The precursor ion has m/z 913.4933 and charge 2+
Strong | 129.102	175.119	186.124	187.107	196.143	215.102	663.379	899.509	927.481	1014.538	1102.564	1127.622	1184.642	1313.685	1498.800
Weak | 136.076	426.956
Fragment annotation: 175.119 -> y1+, 663.379 -> y5+, 899.509 -> y7+, 1014.538 -> y8+, 1127.622 -> y9+, 1184.642 -> y10+, 1313.685 -> y11+, 1498.800 -> y13+, 215.102 -> b2+, 927.481 -> b9+, 187.107 -> a2+, 186.124 -> int GK
Interpretation: DVIGKEGLDHVFEVLR (prob. 0.99)
Mods: none | Molecular formula: C82H132N22O25 | Mass error: -0.7 ppm | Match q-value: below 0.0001 | Protein: CarD family transcriptional regulator (NMQ05_13695, A0ACD4B3E5) | Residues: 60-75

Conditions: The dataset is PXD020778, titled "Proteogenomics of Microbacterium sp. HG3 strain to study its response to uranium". Sample organism: Microbacterium sp. The sample: strain: HG3. The sample was digested using trypsin. The measurements were made on Q Exactive HF.